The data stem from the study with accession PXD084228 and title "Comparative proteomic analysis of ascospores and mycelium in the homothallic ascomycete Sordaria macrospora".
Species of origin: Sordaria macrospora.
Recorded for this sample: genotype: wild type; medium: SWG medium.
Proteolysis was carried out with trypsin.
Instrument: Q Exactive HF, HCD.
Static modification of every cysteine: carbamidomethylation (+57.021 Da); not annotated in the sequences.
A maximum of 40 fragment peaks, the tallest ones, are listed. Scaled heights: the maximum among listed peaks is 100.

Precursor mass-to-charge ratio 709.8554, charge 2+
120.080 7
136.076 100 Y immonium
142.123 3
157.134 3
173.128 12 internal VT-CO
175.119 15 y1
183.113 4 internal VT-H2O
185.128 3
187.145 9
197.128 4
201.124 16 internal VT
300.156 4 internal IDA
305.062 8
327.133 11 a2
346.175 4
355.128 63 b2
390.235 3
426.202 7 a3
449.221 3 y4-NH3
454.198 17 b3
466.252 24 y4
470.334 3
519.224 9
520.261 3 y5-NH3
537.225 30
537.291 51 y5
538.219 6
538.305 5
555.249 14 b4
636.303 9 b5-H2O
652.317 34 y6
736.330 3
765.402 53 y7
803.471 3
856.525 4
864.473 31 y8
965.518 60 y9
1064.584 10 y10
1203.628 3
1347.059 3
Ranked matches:
#1 [+27.9949]-YYVTVIDAPGHR - 0.90
Modified residues: formylation on the N-terminus
Formula: C65H95N17O19
Theoretical neutral mass: 1417.6990 Da
Error: -1.9 ppm
Share of listed intensity explained: 83%
Bonds covered: 8 of 11
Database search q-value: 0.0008